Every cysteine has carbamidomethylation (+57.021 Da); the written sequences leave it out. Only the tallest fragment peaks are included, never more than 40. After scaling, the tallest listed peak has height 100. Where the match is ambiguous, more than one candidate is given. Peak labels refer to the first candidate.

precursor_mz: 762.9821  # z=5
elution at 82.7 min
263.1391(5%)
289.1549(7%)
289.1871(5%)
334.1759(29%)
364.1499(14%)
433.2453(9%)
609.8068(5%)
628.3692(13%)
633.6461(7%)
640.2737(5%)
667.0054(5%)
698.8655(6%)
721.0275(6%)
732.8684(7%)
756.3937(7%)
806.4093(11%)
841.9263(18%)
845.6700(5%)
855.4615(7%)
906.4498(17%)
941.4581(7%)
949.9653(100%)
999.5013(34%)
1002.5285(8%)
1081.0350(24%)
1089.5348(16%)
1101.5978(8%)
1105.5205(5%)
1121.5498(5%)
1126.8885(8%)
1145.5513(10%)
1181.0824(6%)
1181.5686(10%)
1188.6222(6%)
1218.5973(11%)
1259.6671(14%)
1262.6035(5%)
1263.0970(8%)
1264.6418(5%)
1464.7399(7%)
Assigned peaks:
- internal VY, 263.1391
- y3, 289.1871
- b3, 334.1759
- internal YAE, 364.1499
- b4, 433.2453
- y6, 628.3692
- y17 3+, 633.6461
- y12 2+, 698.8655
- y19 3+, 721.0275
- y14 2+, 806.4093
- y15 2+, 841.9263
- y16 2+, 906.4498
- y17-NH3 2+, 941.4581
- y17 2+, 949.9653
- y18 2+, 999.5013
- y19 2+, 1081.0350
- y30 3+, 1126.8885
- y20 2+, 1145.5513
- y21 2+, 1181.0824
- b11, 1188.6222
- y11, 1259.6671
- y22 2+, 1262.6035
- y22 2+ isotope, 1263.0970
Best hit: SVFVLDENGKVVYAEYVSEATNHPNYEKPIEAAK - fairly confident
PTMs: none; Elemental formula: C172H260N42O56; Mass error: -1.2 ppm; Matched intensity: 75%; Cleavages seen: 16 of 33; Protein: Thiol peroxidase (tpx, P80864); Taxon: Bacillus subtilis

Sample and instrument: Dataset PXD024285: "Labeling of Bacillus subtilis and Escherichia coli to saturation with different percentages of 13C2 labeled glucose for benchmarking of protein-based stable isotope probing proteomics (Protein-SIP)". The study covers Escherichia coli and Bacillus subtilis subsp. subtilis 6051-HGW. Recorded for this sample: strain: ATCC 6051; material: cells; medium: Bacillus minimal medium with glucose; treatment: glucose-2-13C labeling; dose: 0% 13C2 glucose (natural abundance). Proteolytic enzyme: trypsin. Acquired on Q Exactive Plus with HCD.